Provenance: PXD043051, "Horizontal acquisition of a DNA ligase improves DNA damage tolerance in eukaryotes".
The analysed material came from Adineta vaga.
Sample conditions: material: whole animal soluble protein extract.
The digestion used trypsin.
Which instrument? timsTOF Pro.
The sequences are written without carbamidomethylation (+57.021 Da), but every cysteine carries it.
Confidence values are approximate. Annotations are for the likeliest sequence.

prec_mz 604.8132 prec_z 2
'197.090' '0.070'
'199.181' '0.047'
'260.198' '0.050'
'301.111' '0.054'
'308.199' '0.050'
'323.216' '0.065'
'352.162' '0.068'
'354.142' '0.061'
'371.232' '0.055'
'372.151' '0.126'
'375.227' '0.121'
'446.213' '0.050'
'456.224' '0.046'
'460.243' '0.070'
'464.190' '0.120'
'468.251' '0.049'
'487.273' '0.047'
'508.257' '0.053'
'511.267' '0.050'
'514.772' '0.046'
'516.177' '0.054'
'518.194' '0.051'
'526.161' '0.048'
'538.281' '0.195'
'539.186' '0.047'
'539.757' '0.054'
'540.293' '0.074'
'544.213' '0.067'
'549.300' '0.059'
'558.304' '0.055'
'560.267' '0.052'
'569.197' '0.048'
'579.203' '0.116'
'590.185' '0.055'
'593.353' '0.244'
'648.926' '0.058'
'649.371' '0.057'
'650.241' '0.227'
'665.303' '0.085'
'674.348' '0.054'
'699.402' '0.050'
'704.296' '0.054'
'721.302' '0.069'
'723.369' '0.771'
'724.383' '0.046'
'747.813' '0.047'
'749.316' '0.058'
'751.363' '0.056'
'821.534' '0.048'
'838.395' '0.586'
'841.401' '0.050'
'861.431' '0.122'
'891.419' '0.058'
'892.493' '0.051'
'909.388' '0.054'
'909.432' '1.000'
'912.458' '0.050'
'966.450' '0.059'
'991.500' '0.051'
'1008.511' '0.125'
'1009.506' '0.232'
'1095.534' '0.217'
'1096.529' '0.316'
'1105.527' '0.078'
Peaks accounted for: 260.198 y2 | 371.232 b4 | 372.151 internal-AN[Deamidated]GQ | 375.227 y3 | 446.213 y8-H2O^2 | 468.251 b5-H2O | 538.281 y4 | 539.757 y10-NH3^2 | 723.369 y6 | 838.395 y7 | 891.419 y8-H2O | 909.432 y8 | 1008.511 y9 | 1095.534 y10
Best candidate: LSVAN[Deamidated]GQYDLK 50%; LSVAN[Deamidated]GQYDIK 50%
Measured neutral mass: 1207.612 Da